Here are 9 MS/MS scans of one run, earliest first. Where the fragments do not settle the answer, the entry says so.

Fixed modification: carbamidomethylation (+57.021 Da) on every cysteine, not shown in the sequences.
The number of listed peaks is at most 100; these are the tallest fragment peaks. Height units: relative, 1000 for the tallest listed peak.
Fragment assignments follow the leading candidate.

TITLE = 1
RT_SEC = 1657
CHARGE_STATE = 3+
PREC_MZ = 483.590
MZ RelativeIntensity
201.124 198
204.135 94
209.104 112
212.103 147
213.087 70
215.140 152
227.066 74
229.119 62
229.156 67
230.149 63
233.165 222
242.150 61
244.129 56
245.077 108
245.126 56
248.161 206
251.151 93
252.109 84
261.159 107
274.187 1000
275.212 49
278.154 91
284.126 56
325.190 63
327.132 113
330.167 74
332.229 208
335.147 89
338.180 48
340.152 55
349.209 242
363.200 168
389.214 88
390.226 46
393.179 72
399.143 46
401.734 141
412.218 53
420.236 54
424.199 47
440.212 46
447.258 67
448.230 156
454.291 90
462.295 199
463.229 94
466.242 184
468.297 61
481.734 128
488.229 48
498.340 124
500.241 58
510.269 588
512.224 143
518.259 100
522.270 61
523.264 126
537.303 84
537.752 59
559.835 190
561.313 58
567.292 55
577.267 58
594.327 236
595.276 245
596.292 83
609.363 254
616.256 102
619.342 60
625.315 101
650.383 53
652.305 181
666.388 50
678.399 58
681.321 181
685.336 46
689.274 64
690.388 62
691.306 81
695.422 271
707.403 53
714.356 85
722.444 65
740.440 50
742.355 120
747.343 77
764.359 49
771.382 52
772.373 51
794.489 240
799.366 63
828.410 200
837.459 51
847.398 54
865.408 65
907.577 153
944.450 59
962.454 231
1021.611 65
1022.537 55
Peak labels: nothing assigned
Sequence: not identified

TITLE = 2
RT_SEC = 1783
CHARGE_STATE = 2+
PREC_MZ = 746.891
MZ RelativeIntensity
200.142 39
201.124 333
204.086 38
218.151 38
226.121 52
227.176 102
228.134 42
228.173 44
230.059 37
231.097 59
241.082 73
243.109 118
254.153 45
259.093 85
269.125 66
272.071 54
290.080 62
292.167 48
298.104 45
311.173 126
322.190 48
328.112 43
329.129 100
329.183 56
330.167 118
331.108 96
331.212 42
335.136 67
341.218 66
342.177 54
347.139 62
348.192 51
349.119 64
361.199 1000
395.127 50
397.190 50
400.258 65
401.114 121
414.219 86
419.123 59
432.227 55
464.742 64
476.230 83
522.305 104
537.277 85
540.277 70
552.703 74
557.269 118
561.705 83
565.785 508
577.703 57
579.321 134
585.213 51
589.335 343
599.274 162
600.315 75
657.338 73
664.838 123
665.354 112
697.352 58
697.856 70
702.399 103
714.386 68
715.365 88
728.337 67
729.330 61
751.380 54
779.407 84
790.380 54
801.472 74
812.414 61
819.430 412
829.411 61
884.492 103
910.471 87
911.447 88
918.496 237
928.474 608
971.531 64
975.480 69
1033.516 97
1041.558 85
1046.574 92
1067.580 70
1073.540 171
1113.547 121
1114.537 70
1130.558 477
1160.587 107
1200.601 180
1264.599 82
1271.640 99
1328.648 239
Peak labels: y2 361.199; b10-H2O 1113.547; y5 702.399; y3 476.230; y10 1264.599; y6 801.472; b10-NH3 1114.537; b10-CH4SO 1067.580; b7 790.380; b2 228.173
Sequence: VKDNSM[Oxidation]VIIDWR selected as M+1 (long shot, 35%)

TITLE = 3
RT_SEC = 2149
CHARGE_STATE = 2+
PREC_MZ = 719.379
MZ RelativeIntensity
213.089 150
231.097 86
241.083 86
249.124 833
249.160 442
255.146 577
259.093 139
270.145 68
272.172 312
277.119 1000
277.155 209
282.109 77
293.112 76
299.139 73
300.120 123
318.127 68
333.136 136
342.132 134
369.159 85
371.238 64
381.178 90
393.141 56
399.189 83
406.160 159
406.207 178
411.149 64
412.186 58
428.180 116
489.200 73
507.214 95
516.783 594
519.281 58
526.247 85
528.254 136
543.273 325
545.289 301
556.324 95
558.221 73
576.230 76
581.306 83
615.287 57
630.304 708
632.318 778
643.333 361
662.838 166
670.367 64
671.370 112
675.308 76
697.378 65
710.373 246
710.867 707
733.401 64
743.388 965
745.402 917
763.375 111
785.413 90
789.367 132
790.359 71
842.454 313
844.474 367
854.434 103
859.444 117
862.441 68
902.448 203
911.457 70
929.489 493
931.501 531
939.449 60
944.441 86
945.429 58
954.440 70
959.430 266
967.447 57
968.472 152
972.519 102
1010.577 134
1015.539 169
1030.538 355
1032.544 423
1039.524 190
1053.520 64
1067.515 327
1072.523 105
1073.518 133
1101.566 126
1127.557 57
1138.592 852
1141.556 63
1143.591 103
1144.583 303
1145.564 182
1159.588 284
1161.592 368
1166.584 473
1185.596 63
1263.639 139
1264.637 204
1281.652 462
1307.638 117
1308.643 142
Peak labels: a10 1138.592; prec-NH3^2+ 710.867; y2-NH3 255.146; b10 1166.584; a2 249.160; y10 1161.592; b9 1067.515; y2 272.172; y10-NH3 1144.583; prec-H2O^2+ 710.373; b2 277.155; b11 13C 1264.637; a9 1039.524; y11^2+ 662.838; y11-NH3 13C 1308.643; b11 1263.639; y9 1010.577; y11-NH3 1307.638; b3 428.180; y10-H2O 1143.591; y5 556.324; y10^2+ 581.306; a8 911.457; y6 670.367; y3 371.238; b8 939.449
Sequence: IYELLNNGQVPR plus a sodium ion in place of a proton (+21.982 Da), site not determined (very likely, 90%)

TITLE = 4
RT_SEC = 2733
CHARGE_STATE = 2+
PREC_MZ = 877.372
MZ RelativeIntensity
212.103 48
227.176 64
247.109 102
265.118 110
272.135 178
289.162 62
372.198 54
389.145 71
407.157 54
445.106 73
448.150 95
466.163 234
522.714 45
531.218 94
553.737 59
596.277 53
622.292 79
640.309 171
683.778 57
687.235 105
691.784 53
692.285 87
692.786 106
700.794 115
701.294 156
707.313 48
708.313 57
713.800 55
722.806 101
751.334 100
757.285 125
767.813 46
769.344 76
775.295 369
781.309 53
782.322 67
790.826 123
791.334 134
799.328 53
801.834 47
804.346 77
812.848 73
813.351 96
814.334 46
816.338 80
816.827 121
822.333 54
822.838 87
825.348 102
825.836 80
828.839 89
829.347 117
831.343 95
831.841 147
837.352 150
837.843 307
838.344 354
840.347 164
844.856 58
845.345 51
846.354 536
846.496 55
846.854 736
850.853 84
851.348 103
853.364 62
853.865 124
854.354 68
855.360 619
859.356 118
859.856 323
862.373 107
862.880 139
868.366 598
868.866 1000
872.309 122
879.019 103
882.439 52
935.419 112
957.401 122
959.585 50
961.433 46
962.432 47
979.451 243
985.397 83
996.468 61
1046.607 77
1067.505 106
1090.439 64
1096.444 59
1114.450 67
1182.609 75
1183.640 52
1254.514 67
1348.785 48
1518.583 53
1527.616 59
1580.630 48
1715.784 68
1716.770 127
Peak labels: prec-NH3^2+ 868.866; prec-H2O^2+ 868.366; y8-NH3 979.451; y2-NH3 272.135; y5 640.309; a8 957.401; b7 872.309; y9 1067.505; b5 687.235; y6-H2O 751.334; b8 985.397; y5-H2O 622.292; y6 769.344; b3 445.106; b9 1114.450; y2 289.162; y8 996.468; b9-H2O 1096.444; y3-H2O 372.198; y7 882.439
Sequence: EYNIEANIESYTNR + a calcium ion in place of two protons (+37.947 Da) (site open) (very likely, 90%)

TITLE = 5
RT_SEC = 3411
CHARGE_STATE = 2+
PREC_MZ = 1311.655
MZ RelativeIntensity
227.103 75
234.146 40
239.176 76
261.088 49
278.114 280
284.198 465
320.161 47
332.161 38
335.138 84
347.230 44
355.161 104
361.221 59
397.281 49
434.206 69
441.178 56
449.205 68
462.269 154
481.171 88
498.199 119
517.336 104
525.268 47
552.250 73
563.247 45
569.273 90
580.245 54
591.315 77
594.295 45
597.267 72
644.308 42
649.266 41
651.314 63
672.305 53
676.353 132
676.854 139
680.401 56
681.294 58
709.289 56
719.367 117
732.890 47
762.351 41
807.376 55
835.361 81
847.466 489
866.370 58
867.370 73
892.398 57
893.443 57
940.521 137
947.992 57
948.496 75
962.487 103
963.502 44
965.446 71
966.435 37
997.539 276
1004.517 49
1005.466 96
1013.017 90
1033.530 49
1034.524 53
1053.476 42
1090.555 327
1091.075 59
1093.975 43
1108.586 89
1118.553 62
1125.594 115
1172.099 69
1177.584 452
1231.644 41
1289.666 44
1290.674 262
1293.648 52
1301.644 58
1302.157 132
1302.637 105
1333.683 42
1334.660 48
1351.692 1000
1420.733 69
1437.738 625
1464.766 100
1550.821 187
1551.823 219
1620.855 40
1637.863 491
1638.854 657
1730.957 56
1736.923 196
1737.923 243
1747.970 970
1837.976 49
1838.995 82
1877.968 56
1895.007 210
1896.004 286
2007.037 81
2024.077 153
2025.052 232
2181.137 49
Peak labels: y15 13C 1638.854; y13 1437.738; y15 1637.863; y7 847.466; y11 1177.584; y10 1090.555; y18 13C 1896.004; b2 278.114; y12 1290.674; y16 13C 1737.923; y14 13C 1551.823; y18 1895.007; y16 1736.923; y14 1550.821; y4 462.269; b4 498.199; y6 719.367; y8 962.487; a5 569.273; b4-NH3 481.171; internal NYG 335.138; y17 13C 1838.995; y5 591.315; y18^2+ 13C 948.496; b8-H2O 13C 867.370; b5 597.267; b9-H2O 965.446; y22^2+ 1172.099; internal NYGV 434.206; internal YGVE 449.205; y3 361.221; b8-H2O 866.370; prec-H2O^2+ 1301.644; y18^2+ 947.992; b6-NH3 709.289; b3 441.178; y18-NH3 1877.968; b5-NH3 580.245; b2-NH3 261.088; y9 1033.530; y17 1837.976; internal YGV 320.161; b9-NH3 966.435
Sequence: YNYGVEGTVSIFLSGADKQETSVR selected as M+2 (near certain, 99%)
Mods: none | Cleavages seen: 20 of 23 | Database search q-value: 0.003

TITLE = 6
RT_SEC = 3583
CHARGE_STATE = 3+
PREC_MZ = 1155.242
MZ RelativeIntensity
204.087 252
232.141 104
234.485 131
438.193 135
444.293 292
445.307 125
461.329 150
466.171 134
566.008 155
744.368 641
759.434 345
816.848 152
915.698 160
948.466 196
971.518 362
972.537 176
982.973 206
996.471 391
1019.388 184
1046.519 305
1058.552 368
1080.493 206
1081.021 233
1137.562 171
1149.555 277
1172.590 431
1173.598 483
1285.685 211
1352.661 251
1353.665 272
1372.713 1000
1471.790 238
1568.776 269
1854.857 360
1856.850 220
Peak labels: y13 1372.713; b6 744.368; y11 13C 1173.598; y11 1172.590; b17^2+ 996.471; y10 1058.552; y9 971.518; b16 1854.857; y7 759.434; y4 444.293; b11 13C 1353.665; b11 1352.661; y14 1471.790; b19-NH3^2+ 1081.021; y12 1285.685; b19-H2O^2+ 1080.493; y18^2+ 948.466; b20-NH3^2+ 1137.562; y2 232.141
Sequence: IRDMIDQGFYITNTGEHVSINSPDSIDVLGR selected as M+1 (very likely, 90%)
Mods: none | Cleavages seen: 13 of 30 | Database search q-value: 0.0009

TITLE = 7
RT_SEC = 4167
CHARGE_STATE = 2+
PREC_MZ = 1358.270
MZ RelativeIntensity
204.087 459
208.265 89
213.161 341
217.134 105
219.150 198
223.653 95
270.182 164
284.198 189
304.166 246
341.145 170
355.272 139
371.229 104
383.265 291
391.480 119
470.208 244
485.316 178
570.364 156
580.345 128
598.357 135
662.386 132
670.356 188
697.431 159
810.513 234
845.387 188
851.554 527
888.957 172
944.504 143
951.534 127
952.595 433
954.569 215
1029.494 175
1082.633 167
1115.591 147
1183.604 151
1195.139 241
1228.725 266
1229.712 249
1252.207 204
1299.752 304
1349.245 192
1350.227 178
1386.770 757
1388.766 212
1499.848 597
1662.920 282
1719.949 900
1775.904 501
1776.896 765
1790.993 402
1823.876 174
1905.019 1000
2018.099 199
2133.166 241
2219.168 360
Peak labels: y18 1905.019; y16 1719.949; y13 1386.770; y14 1499.848; y8 851.554; y9 952.595; y17 1790.993; y21 2219.168; b2 213.161; y12 1299.752; b4 383.265; y15 1662.920; y11 1228.725; y23^2+ 1195.139; b8 810.513; y19 2018.099; prec-NH3^2+ 1349.245; internal LGL 284.198; y5 485.316; internal VLG 270.182; b7 697.431; y18-NH3^2+ 944.504; a4 355.272; y4-NH3 371.229
Sequence: IVLGLSNINAGYLSAFETPLRPGALK selected as M+1 (near certain, 99%)
Mods: none | Cleavages seen: 16 of 25 | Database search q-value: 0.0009

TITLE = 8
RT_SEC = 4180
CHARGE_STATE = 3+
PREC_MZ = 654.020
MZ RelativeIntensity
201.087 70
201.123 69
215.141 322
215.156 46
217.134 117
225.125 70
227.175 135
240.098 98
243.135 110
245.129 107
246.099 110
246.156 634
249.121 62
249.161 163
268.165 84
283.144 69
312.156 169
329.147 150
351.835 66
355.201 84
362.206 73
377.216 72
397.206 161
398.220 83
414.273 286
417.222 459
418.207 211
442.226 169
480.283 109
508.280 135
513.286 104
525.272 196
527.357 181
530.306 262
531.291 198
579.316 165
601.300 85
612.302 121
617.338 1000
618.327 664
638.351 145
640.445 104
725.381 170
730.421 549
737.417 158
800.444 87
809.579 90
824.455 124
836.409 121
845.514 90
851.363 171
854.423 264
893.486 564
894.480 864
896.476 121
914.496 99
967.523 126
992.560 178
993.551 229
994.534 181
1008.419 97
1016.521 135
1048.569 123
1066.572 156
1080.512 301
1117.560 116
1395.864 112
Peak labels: y6 617.338; y2 246.156; y8 893.486; y7 730.421; y4 417.222; a2 215.141; b8 854.423; y5 530.306; internal PVAEQ 525.272; y9 992.560; b3-H2O 312.156; b6-H2O 579.316; b10 1066.572; internal AEQ 329.147; internal PVAEQL 638.351; b5-H2O 508.280; b9 967.523; b10-H2O 1048.569; b8-H2O 836.409; b2 243.135; y5-NH3 513.286; internal SPVA 355.201; internal PVA 268.165; b2-H2O 225.125; internal AE 201.087; internal LS 201.123
Sequence: ELSPVAEQLVYLSLGNAR selected as M+1 (toss-up, 60%); ELSPVAEQLVYLSLGN[Deamidated]AR (long shot, 15%)
The 1 Da shift has two readings: isotope or deamidation.

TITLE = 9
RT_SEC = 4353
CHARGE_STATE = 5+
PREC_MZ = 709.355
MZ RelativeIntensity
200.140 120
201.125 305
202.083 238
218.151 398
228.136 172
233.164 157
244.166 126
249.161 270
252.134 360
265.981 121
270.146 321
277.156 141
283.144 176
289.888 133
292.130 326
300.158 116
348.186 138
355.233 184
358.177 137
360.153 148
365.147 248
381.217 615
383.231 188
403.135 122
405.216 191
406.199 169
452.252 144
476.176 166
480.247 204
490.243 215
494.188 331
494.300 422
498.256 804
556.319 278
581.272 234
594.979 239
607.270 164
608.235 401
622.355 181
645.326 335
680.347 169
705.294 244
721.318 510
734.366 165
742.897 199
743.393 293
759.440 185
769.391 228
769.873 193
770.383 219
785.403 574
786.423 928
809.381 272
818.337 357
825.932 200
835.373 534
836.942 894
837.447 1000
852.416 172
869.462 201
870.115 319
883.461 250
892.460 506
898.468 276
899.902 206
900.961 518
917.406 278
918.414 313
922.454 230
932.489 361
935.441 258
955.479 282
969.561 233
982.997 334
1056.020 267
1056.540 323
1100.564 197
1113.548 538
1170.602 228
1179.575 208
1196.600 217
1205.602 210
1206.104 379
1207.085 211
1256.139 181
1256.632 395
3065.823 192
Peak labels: y14^2+ 13C 837.447; y13^2+ 786.423; y14^2+ 836.942; internal PTALD 498.256; y3 381.217; y18^2+ 1113.548; b7 835.373; y15^2+ 900.961; b6 721.318; y15-NH3^2+ 892.460; y4 494.300; b5 608.235; y2 218.151; y21^2+ 13C 1256.632; y20^2+ 13C 1206.104; y7 932.489; internal PTA-H2O 252.134; b7-NH3 818.337; internal PTALDF 645.326; b4 494.188; internal YQ 292.130; internal PTA 270.146; y22^3+ 870.115; b8-NH3 13C 918.414; y2-NH3 201.125; y12^2+ 13C 743.393; b8-NH3 917.406; internal LY-CO 249.161; y17^2+ 1056.020; b3 365.147; b2 202.083; y20-H2O^2+ 1196.600; y20^2+ 1205.602; y12^2+ 742.897; y9 1100.564; internal YQL 405.216; internal PTAL 383.231; y5 622.355; y21^2+ 1256.139; internal NL 228.136; b4-H2O 476.176; internal LY 277.156; y2-H2O 200.140; internal ALD 300.158
Sequence: NSYENLNVPTALDFYQTSLRDPAFYQLYAK selected as M+1 (near certain, 99%)
Mods: none | Cleavages seen: 21 of 29 | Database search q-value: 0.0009

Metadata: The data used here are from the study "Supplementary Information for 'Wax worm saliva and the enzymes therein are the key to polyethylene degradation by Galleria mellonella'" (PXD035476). This sample is of Galleria mellonella origin. Saliva diluted in Tris-Cl/NaCl/DTT/glycerol buffer; tryptic peptides separated on Easy-nLC 1000 with PepMap C18 (15 cm), 60 min gradient; Q Exactive HF, data-dependent top-15 HCD, positive mode; Sequest/Proteome Discoverer search. Digestion enzyme: trypsin. MS used: Q Exactive HF.